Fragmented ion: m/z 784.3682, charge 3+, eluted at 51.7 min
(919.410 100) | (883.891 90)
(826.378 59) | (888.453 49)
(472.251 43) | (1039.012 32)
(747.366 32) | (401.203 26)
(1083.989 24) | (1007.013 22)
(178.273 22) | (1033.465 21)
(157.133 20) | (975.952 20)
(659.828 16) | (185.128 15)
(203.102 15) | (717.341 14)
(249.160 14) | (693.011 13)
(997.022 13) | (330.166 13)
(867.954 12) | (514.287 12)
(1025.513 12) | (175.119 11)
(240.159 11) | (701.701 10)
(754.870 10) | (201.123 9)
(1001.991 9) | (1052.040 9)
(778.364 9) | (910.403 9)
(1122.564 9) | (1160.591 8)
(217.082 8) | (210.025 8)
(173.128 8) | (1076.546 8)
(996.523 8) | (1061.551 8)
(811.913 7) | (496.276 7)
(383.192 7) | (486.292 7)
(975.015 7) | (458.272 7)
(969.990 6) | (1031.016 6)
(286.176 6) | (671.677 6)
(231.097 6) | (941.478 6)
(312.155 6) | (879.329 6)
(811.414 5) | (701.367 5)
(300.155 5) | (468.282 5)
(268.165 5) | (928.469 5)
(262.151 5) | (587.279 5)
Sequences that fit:
  ALTDLADSMD[Dehydrated]DVPHPNASAVSSR, toss-up, 45%
  ALTDLADSMDD[Dehydrated]VPHPNASAVSSR, toss-up, 40%
Protein match: DNA replication licensing factor MCM3 (MCM3, P24279)
Position in protein: 128-150
Peak labels for the first candidate: 157.133 a2, 175.119 y1, 185.128 b2, 217.082 TD internal, 262.151 y2, 268.165 b3-H2O, 286.176 b3, 300.155 DLA internal, 312.155 DVP internal, 330.166 LTD internal, 383.192 b4-H2O, 401.203 b4, 486.292 a5, 496.276 b5-H2O, 514.287 b5, 659.828 y13-H2O^2, 717.341 y14^2, 778.364 prec-H2O^3, 826.378 y16^2, 883.891 y17^2, 888.453 y9, 910.403 y18-H2O^2, 919.410 y18^2, 975.952 y19^2, 1025.513 y10, 1033.465 y20^2, 1083.989 y21^2, 1122.564 y11

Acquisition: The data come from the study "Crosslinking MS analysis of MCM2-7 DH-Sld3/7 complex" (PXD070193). Source species: Saccharomyces cerevisiae. Conditions of this sample: run type: fraction series; material: purified MCM2-7 double hexamer-Sld3/Sld7 protein complex; treatment: BS3 crosslinking; dose: 5 mM BS3; extract: tryptic peptides, size exclusion enriched crosslinked peptides; fraction: SEC fraction 8. Peptides were generated by digestion with trypsin. Which instrument? Orbitrap Fusion Lumos.